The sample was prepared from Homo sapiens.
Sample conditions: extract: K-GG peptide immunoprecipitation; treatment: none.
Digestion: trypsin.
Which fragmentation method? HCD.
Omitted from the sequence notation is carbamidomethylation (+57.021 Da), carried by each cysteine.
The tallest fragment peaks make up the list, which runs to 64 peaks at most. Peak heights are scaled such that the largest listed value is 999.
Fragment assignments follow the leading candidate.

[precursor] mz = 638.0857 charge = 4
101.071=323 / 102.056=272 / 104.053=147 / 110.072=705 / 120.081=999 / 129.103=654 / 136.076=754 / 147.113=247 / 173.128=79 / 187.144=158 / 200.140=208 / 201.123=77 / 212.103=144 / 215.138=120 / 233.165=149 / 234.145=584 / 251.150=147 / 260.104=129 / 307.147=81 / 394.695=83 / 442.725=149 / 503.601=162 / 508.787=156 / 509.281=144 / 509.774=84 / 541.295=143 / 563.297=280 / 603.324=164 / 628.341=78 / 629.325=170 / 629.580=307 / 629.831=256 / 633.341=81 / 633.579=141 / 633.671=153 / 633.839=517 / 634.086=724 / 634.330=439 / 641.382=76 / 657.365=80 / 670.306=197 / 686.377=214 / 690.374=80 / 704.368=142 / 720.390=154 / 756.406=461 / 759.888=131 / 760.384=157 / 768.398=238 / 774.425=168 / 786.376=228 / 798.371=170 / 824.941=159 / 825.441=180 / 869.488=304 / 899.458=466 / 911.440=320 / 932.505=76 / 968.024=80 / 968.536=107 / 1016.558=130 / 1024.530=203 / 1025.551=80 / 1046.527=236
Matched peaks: y1 +K (147.113), y2 +S (234.145), y6 (670.306), y7 +Q (798.371), y8 +L (911.440), y9 +L (1024.530), y12++ +VFH (704.368), y13++ +Q (768.398), y14++ +L (824.941), y18+++ (686.377), b7++ (394.695), b13+++ (509.281), y1-H2O (129.103), y13-NH3++ (759.888), b5-NH3++ (307.147), b8-NH3++ (442.725), b10-NH3++ (563.297), a1 (101.071), parent-H2O++++ (633.579), parent-NH3++++ (633.839), TL-CO internal (187.144), TL internal (215.138), HI internal (251.150), immonium H (110.072), immonium F (120.081), immonium Y (136.076), parent-NH3++++ isotope (634.086), y13-NH3++ isotope (760.384), y14++ isotope (825.441)
Leading candidate: QNHIHGTLLQVFHLLQAYSDSK, 99%
Modifications: none
Chemical formula: C115H177N33O33
Monoisotopic mass: 2548.3187 Da
Precursor error: -1.9 ppm
Share of listed intensity explained: 59%
Bonds covered: 11 of 21
Precursor neutral mass: 2548.314 Da